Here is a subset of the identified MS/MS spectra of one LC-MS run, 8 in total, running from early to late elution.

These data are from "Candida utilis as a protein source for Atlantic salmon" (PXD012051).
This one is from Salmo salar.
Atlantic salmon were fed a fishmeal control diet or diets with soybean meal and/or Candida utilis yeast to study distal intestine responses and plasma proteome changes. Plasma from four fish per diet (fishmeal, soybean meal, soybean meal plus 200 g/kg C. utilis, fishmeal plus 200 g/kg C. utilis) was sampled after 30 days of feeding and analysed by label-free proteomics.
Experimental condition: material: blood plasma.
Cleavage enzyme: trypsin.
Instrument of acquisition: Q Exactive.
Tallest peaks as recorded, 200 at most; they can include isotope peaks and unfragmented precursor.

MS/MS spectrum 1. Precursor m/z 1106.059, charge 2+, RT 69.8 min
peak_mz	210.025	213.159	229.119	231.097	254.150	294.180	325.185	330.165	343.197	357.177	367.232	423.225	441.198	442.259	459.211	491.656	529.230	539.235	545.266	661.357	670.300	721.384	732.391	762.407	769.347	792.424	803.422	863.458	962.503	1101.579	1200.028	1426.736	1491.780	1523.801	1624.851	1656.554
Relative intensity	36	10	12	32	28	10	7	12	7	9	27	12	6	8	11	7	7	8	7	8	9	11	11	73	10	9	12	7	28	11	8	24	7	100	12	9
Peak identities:
  661.36 y(6)
  732.39 y(7) +A
  803.42 y(8) +A
  1101.58 y(11) +AQV
  1426.74 y(14) +PVE
  1523.80 y(15) +P
  762.41 y(15)++
  1624.85 y(16) +T
  231.10 b(2) +TE
  330.17 b(3) +V
  459.21 b(4) +E
  441.20 b(4)-H2O
  670.30 b(6)-H2O
  229.12 internal-EV
  294.18 internal-PPV
  357.18 internal-VEQ
  423.23 internal-PPVE
Rank 1: TEVEQTPPVEAQVAAVQEGTK, probability 99%
Modified residues: none | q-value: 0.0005

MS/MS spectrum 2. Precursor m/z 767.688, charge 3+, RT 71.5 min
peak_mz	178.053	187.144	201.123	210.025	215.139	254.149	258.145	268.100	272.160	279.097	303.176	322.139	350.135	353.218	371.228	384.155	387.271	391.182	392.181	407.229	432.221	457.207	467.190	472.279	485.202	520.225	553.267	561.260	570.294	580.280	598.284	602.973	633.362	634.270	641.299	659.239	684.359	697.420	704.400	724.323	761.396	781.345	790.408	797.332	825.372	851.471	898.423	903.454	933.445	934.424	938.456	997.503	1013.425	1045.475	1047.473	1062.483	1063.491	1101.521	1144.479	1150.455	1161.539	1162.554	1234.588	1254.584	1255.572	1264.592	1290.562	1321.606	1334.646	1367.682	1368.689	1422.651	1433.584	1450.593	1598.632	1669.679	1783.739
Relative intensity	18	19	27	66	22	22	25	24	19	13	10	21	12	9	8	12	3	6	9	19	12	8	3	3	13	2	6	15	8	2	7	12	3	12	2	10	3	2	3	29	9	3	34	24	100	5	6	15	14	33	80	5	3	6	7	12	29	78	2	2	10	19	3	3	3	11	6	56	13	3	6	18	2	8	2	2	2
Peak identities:
  391.18 y(3) +DEK
  520.23 y(4) +E
  634.27 y(5) +N
  797.33 y(6) +Y
  1047.47 y(8) +LH
  1290.56 y(10) +EN
  1450.59 y(11) +C(cam)
  1783.74 y(14) +DAF
  633.36 b(5)
  704.40 b(6) +A
  851.47 b(7) +F
  1254.58 b(10) +C(cam)EN
  1367.68 b(11) +L
  258.15 y(2)-H2O
  1433.58 y(11)-NH3
Rank 1: KLIYDAFC(cam)ENLHYNEDEK, probability 90%
Modified residues: carbamidomethylation on C8 | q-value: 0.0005 | Species: Salmo salar
Likely also present: ITGYYITYEEAGR [z=2] - b(2) 215.14, b(3) 272.16, y(3) 303.18, y(4) 432.22, y(5) 561.26, y(6) 724.32, y(7) 825.37, y(8) 938.46, y(9) 1101.52, y(10) 1264.59, y(11) 1321.61, y(12) 1422.65

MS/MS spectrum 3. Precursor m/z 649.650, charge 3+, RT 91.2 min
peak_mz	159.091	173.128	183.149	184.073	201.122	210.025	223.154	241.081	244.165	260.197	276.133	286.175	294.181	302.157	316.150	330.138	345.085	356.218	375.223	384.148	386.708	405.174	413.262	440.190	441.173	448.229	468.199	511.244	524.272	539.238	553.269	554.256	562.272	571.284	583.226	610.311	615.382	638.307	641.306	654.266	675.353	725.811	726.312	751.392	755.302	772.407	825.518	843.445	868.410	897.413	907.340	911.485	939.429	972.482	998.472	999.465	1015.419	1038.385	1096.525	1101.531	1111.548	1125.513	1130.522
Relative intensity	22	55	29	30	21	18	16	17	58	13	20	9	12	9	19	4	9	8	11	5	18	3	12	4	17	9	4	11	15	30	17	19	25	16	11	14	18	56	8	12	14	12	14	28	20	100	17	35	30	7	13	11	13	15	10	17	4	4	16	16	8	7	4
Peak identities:
  448.23 y(3) +SWR
  562.27 y(4) +N
  675.35 y(5) +I
  772.41 y(6) +P
  386.71 y(6)++
  843.45 y(7) +A
  972.48 y(8) +E
  1101.53 y(9) +E
  330.14 b(3) +QNS
  571.28 b(6) +AGI
  384.15 b(4)-NH3
  440.19 b(5)-H2O
  441.17 b(5)-NH3
  553.27 b(6)-H2O
  554.26 b(6)-NH3
  405.17 internal-FQE
  159.09 imm. W
Rank 1: QNSAGIFQEEAPINSWR, probability 99%
Modified residues: none | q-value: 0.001 | Species: Salmo salar

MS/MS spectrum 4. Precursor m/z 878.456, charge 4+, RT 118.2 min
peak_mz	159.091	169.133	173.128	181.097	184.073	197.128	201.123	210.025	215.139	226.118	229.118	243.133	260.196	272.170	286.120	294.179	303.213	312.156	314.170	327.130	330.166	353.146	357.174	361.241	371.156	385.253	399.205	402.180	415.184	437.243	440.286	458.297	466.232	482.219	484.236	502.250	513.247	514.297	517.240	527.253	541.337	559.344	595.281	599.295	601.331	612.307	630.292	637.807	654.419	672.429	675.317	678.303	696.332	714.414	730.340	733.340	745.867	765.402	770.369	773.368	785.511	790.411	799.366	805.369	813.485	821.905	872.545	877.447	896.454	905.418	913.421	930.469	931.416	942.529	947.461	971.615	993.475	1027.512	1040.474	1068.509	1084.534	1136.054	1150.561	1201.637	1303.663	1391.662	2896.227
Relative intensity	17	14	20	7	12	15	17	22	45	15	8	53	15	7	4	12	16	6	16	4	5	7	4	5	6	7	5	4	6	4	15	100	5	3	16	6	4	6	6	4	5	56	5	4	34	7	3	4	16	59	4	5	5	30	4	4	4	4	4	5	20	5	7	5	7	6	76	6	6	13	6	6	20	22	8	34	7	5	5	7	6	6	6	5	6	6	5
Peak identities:
  260.20 y(2) +LK
  361.24 y(3) +T
  458.30 y(4) +P
  559.34 y(5) +T
  672.43 y(6) +L
  785.51 y(7) +I
  872.55 y(8) +S
  971.62 y(9) +V
  243.13 b(2) +IE
  314.17 b(3) +A
  502.25 b(5) +TS
  599.30 b(6) +P
  730.34 b(7) +M
  440.29 y(4)-H2O
  541.34 y(5)-H2O
  654.42 y(6)-H2O
  484.24 b(5)-H2O
  215.14 a(2)
  173.13 internal-SI-CO
  201.12 internal-SI
  229.12 internal-EV
  286.12 internal-PMG
  312.16 internal-TEV-H2O
  330.17 internal-TEV
  357.17 internal-NLE
  399.21 internal-PMGL
  513.25 internal-PMGLN
Rank 1: IEATSPMGLNVNLEHTGQVGFNTEVSILTPTLK, probability 90%
Modified residues: none | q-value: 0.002 | Species: Salmo salar

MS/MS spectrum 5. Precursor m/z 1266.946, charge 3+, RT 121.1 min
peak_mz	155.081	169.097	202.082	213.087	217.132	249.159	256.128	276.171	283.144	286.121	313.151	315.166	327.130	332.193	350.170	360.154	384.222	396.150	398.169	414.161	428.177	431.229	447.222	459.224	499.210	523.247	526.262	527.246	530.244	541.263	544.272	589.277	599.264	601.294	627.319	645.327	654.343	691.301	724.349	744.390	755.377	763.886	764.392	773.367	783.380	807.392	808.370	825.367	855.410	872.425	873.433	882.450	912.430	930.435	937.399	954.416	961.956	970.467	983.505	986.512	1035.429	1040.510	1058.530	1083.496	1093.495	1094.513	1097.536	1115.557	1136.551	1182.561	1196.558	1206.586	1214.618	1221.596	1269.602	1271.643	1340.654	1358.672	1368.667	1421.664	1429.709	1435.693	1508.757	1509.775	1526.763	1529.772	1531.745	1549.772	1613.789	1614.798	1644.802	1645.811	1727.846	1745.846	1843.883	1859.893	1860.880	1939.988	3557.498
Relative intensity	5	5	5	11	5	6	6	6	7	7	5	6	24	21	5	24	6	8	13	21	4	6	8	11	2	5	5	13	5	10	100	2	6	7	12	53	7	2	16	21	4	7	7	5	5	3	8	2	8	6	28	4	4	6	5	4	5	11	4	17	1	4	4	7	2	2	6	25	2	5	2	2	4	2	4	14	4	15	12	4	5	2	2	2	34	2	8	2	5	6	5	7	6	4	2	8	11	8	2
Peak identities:
  332.19 y(3) +NAK
  447.22 y(4) +D
  544.27 y(5) +P
  645.33 y(6) +T
  744.39 y(7) +V
  873.43 y(8) +E
  986.51 y(9) +I
  1115.56 y(10) +E
  1214.62 y(11) +V
  1271.64 y(12) +G
  1358.67 y(13) +S
  1429.71 y(14) +A
  1526.76 y(15) +P
  763.89 y(15)++
  1613.79 y(16) +S
  807.39 y(16)++
  1727.85 y(17) +N
  970.47 y(19)++ +PD
  724.35 b(6)
  1083.50 b(9) +PFD
  1182.56 b(10) +V
  1269.60 b(11) +S
  1368.67 b(12) +V
  1531.75 b(13) +Y
  1644.80 b(14) +I
  1745.85 b(15) +T
  1859.89 b(16) +N
  315.17 y(3)-NH3
  526.26 y(5)-H2O
  527.25 y(5)-NH3
  627.32 y(6)-H2O
  855.41 y(8)-H2O
  1097.54 y(10)-H2O
  1340.65 y(13)-H2O
  1508.76 y(15)-H2O
  755.38 y(15)-NH3++
  961.96 y(19)-NH3++
  283.14 a(2)
  155.08 internal-PG
  169.10 internal-PA
  202.08 internal-NS
  213.09 internal-PD
  256.13 internal-SPA
  276.17 internal-FK
  286.12 internal-PGM
  313.15 internal-TNP
  327.13 internal-NPD
  350.17 internal-SVY
  360.15 internal-PFD
  398.17 internal-PDNA
  414.16 internal-PDNS
  428.18 internal-TNPD
  459.22 internal-PFDV
  530.24 internal-PGMPF
  541.26 internal-PASGVE
  764.39 y(15)++ isotope
  1614.80 y(16) isotope
  1645.81 b(14) isotope
Rank 1: YFKPGMPFDVSVYITNPDNSPASGVEIEVTPDNAK, probability 99%
Modified residues: none | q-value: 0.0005

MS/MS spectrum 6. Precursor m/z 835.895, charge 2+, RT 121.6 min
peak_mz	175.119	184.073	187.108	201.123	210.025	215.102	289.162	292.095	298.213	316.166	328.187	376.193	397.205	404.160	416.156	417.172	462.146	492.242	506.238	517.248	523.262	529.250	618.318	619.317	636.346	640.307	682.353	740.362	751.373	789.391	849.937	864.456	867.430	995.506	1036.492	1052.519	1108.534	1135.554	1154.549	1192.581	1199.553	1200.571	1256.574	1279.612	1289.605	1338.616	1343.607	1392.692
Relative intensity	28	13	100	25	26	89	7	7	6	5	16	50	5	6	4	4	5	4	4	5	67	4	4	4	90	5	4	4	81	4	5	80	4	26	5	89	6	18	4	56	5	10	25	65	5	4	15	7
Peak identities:
  175.12 y(1) +R
  289.16 y(2) +N
  376.19 y(3) +S
  523.26 y(4) +F
  636.35 y(5) +I
  751.37 y(6) +D
  864.46 y(7) +L
  995.51 y(8) +M
  1052.52 y(9) +G
  1199.55 y(10) +M(ox)
  1256.57 y(11) +G
  1343.61 y(12) +S
  215.10 b(2) +DV
  328.19 b(3) +L
  506.24 y(4)-NH3
  619.32 y(5)-NH3
  1135.55 y(10)-CH4SO
  1192.58 y(11)-CH4SO
  1279.61 y(12)-CH4SO
  1392.69 y(13)-CH4SO
  397.21 b(4)-H2O
  187.11 a(2)
  201.12 internal-LS
  292.10 internal-SGM(ox)
Rank 1: DVLSGM(ox)GMLDIFSNR, probability 99%
Modified residues: oxidation on M6 | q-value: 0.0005 | Species: Salmo salar

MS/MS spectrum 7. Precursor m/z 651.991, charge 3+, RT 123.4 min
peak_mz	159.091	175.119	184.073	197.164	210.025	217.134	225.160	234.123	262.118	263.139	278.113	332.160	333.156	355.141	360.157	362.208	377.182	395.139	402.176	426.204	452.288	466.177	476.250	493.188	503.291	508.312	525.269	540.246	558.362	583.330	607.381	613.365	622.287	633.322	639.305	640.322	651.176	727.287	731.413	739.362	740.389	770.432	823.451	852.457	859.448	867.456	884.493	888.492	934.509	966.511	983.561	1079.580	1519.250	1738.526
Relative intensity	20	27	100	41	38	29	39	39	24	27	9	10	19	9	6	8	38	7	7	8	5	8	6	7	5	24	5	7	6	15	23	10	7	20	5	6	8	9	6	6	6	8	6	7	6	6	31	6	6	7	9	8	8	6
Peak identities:
  508.31 y(4)
  607.38 y(5) +V
  884.49 y(7) +NY
  983.56 y(8) +V
  262.12 b(2) +NF
  333.16 b(3) +A
  493.19 b(4) +C(cam)
  727.29 b(6) +FS
  867.46 y(7)-NH3
  234.12 a(2)
  332.16 internal-FSP
  362.21 internal-VYV
  377.18 internal-VNY
  395.14 internal-C(cam)FS
  426.20 internal-YVY
  466.18 internal-AC(cam)FS
  476.25 internal-VNYV
  525.27 internal-YVYV
  540.25 internal-NYVY
Rank 1: NFAC(cam)FSPFVNYVYVVK, probability 99%
Modified residues: carbamidomethylation on C4 | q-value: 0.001 | Species: Salmo salar

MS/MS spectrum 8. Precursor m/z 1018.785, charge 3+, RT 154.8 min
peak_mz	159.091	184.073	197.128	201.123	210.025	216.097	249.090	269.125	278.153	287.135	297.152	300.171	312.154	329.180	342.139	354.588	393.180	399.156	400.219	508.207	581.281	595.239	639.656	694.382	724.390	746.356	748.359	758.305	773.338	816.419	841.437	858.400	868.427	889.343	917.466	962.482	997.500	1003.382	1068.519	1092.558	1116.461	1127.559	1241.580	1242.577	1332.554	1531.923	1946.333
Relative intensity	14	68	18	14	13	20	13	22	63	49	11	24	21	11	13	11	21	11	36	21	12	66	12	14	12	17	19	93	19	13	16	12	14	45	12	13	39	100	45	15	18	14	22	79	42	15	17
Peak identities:
  278.15 y(2) +MK
  393.18 y(3) +D
  508.21 y(4) +D
  595.24 y(5) +S
  758.31 y(6) +Y
  889.34 y(7) +M
  1003.38 y(8) +N
  1116.46 y(9) +L
  1332.55 y(11) +SE
  287.14 b(3) +ASQ
  400.22 b(4) +L
  269.13 b(3)-H2O
  1127.56 b(11)-H2O
  201.12 internal-LS
  216.10 internal-SQ
  249.09 internal-TM(ox)
  329.18 internal-SQL
Rank 1: ASQLSSELDTLITDTM(ox)SELNMYSDDMK, probability 90%
Modified residues: oxidation on M16 | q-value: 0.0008 | Species: Salmo salar